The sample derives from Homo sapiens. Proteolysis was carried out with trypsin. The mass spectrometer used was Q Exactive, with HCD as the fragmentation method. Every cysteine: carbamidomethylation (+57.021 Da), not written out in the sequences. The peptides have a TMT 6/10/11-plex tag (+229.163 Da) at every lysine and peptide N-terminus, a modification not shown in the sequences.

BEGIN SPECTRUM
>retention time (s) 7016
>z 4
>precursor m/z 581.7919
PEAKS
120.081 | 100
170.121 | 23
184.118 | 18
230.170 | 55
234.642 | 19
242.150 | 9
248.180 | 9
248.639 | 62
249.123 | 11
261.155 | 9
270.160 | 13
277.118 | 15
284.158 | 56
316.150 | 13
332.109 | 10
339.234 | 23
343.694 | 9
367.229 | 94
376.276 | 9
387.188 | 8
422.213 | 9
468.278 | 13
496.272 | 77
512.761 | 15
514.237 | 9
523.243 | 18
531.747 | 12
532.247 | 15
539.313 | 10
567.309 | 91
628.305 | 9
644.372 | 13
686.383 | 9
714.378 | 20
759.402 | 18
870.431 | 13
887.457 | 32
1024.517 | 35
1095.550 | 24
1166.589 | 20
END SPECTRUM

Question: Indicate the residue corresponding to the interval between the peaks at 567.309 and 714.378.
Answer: gap=147.069; residue=phenylalanine (F); residue mass=147.068

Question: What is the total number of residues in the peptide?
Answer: Its length is 18 residues.

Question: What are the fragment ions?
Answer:
  644.372 y5
  759.402 y6 +D
  887.457 y7 +Q
  1024.517 y8 +H
  512.761 y8++
  1095.550 y9 +A
  1166.589 y10 +A
  367.229 b1 +H
  184.118 b1++
  496.272 b2 +E
  248.639 b2++
  567.309 b3 +A
  284.158 b3++
  714.378 b4 +F
  422.213 b5++ +E
  523.243 b7++ +SD
  242.150 y2-H2O
  870.431 y7-NH3
  514.237 b7-H2O++
  339.234 a1
  468.278 a2
  539.313 a3
  686.383 a4
  249.123 internal FE-CO
  277.118 internal FE
  316.150 internal SDL
  332.109 internal ESD
  387.188 internal SDLA
  120.081 immonium F
  230.170 intact tag

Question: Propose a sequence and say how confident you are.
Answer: HEAFESDLAAHQDRVEQI [0.99]

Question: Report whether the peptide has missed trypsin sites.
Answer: Uncut after R14; total 1.

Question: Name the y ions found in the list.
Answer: y5, y6, y7, y8, y9 and y10.